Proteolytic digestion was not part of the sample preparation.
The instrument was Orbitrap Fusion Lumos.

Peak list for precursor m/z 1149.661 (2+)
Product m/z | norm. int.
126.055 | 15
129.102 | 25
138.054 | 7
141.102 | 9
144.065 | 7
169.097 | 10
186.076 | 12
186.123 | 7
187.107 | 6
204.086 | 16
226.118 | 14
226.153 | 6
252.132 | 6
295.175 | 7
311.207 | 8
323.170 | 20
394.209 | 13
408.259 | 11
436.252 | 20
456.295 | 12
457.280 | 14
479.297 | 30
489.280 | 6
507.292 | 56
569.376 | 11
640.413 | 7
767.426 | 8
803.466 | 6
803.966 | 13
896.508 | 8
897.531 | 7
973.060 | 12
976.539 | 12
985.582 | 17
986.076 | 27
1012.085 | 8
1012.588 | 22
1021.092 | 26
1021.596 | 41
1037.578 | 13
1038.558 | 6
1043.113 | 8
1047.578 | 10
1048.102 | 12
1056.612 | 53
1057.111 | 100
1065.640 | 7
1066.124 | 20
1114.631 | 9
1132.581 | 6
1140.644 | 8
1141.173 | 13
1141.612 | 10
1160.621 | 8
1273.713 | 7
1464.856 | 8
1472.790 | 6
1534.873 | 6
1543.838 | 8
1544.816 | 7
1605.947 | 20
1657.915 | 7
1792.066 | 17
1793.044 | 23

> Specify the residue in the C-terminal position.
The residue is alanine (A).

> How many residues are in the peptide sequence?
The peptide is 24 residues long.

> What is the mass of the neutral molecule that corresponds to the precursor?
Computed: 2297.307 Da. Method: (m/z − 1.00728) × 2.

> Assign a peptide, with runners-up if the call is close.
APGPALPKEDALLQAALGKKAAPA - 98%

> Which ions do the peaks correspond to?
| m/z | ion |
|---|---|
| 187.11 | y2+ |
| 457.28 | y5+ |
| 896.51 | y18++ |
| 169.10 | b2+ |
| 226.12 | b3+ |
| 323.17 | b4+ |
| 394.21 | b5+ |
| 507.29 | b6+ |
| 1160.62 | b12+ |
| 1273.71 | b13+ |
| 1472.79 | b15+ |
| 1543.84 | b16+ |
| 985.58 | b20++ |
| 1021.09 | b21++ |
| 1056.61 | b22++ |
| 1057.11 | y22-NH3++ |
| 489.28 | b6-H2O+ |
| 1012.09 | b21-H2O++ |
| 1012.59 | b21-NH3++ |
| 1048.10 | b22-NH3++ |
| 141.10 | a2+ |
| 295.18 | a4+ |
| 479.30 | a6+ |
| 1140.64 | p-H2O++ |
| 186.12 | int. GK |
| 226.15 | int. PK |
| 252.13 | int. PGP |
| 436.25 | int. PGPAL |
| 986.08 | b20++ 13C |
| 1021.60 | b21++ 13C |

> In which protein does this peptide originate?
Chemosensory protein 7 (CSP7, A0A7T3UZC3), residues 189 to 212; the same sequence is also encoded elsewhere (other genes: 1).

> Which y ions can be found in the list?
y2, y5 and y18.